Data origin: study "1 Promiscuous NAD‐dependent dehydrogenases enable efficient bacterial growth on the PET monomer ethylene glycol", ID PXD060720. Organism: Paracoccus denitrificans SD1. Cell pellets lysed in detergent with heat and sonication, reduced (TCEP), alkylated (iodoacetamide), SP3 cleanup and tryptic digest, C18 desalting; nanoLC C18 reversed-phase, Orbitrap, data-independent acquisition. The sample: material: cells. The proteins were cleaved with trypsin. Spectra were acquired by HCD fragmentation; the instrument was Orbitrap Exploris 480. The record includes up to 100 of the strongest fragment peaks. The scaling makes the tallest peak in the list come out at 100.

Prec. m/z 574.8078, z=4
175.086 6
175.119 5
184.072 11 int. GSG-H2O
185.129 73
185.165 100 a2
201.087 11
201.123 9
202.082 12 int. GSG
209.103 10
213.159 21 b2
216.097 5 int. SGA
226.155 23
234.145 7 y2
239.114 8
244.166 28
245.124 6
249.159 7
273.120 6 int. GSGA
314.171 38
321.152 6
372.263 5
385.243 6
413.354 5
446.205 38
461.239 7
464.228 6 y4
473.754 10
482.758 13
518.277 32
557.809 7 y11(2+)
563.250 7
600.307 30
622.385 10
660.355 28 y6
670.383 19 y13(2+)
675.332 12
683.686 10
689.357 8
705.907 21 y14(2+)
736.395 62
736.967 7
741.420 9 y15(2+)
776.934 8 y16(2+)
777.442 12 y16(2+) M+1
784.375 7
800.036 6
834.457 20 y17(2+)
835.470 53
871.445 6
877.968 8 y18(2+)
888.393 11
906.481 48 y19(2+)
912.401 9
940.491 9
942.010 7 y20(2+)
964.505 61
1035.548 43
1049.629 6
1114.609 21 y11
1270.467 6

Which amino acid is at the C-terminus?
Lysine (K).

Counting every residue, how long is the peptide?
Length: 25 residues.

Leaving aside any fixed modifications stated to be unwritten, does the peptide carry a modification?
Nope.

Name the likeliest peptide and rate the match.
LVGSGAGSDAAAPKPASAKPVTESK
Probability correct: 99%
Apparently also in the isolation window: IAEVSNYKPK, 2+, precursor 574.82. Ions: 185.129 b2, 244.166 y2, 314.171 b3, 372.263 y3, 736.395 y6, 835.470 y7, 964.505 y8, 1035.548 y9